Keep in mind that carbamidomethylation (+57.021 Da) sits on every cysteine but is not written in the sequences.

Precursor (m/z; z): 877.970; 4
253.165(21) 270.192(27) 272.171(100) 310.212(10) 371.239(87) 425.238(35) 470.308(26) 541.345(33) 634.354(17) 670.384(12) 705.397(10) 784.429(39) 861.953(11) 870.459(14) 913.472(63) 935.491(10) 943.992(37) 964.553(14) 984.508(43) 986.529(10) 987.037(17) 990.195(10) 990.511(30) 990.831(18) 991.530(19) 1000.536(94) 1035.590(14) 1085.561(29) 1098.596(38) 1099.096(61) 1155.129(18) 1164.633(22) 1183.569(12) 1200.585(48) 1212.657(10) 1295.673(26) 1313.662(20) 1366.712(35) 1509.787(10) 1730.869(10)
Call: LRPPNVSSLAEMAKGTSFLPVIDTAENEAVVPR (prob. 99%)
Mods: none
Formula: C154H254N42O49S
Neutral mass: 3507.851 Da
Order taken from the database: L1-R2, P3-L9, K14-S17, P20-V21, P32-R33
Annotation: 253.165 is b2-17; 270.192 is b2; 272.171 is y2; 310.212 is int(LPV); 371.239 is y3; 425.238 is int(PVID); 470.308 is y4; 541.345 is y5; 670.384 is y6; 784.429 is y7; 861.953 is b17-17^2; 870.459 is b17^2; 913.472 is y8; 943.992 is b18^2; 964.553 is b9; 984.508 is y9; 991.530 is b19-18^2; 1000.536 is b19^2; 1035.590 is b10; 1085.561 is y10; 1098.596 is b21^2; 1099.096 is b21^2 M+1; 1155.129 is b22^2; 1164.633 is b11; 1200.585 is y11; 1212.657 is b23^2; 1295.673 is b12; 1313.662 is y12; 1366.712 is b13; 1509.787 is y14

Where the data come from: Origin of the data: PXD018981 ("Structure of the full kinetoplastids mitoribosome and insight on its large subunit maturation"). The study covers Leishmania tarentolae and Trypanosoma cruzi cruzi. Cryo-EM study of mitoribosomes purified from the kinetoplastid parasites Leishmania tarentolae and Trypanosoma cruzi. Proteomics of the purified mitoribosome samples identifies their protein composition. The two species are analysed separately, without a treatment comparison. Protease for the digest: trypsin. The mass spectrometer used for acquisition was Q Exactive.